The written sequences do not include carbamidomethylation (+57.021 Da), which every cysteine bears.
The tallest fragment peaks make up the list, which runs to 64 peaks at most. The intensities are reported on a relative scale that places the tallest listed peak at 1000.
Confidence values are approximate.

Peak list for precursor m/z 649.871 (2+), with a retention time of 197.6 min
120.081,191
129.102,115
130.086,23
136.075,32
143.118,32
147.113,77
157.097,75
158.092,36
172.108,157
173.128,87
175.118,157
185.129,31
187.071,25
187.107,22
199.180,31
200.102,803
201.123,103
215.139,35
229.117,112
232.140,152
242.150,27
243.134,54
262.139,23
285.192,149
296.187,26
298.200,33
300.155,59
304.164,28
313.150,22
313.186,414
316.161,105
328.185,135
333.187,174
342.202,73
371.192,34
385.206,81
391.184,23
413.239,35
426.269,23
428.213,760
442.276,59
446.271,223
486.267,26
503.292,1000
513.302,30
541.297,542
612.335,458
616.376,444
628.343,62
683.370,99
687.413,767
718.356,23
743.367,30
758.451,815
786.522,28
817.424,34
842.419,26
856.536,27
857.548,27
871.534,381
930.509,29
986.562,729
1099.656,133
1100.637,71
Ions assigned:
* 175.118 = y1 +R
* 232.140 = y2 +G
* 333.187 = y3 +T
* 446.271 = y4 +I
* 503.292 = y5 +G
* 616.376 = y6 +L
* 687.413 = y7 +A
* 758.451 = y8 +A
* 871.534 = y9 +L
* 986.562 = y10 +D
* 200.102 = b2 +(carb)-GV
* 313.186 = b3 +I
* 428.213 = b4 +D
* 541.297 = b5 +L
* 612.335 = b6 +A
* 683.370 = b7 +A
* 158.092 = y1-NH3
* 316.161 = y3-NH3
* 486.267 = y5-NH3
* 172.108 = a2
* 285.192 = a3
* 513.302 = a5
* 185.129 = internal LA
* 201.123 = internal ID-CO
* 215.139 = internal IT
* 229.117 = internal ID
* 242.150 = internal ALG
* 300.155 = internal DLA
* 328.185 = internal VID
* 342.202 = internal IDL
* 371.192 = internal DLAA
* 413.239 = internal IDLA
Top candidate: (carb)-GVIDLAALGITGR (almost certain)
Chemical formula: C56H99N17O18 | Theoretical neutral mass: 1297.7354 Da | Explained intensity: 85% | Source protein: Phosphoinositide 3-kinase regulatory subunit 4 (PIK3R4, Q99570) | Taxon: Homo sapiens | Order not shown by the fragments: G1-V2

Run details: Organism of origin: Homo sapiens. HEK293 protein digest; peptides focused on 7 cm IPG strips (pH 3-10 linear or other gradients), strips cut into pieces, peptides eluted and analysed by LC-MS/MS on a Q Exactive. The sample: run type: fraction series; strain: HEK293; material: cells; dose: 250 µg peptide; fraction: 01. Proteins were subjected to digestion with trypsin. Precursors were fragmented using HCD.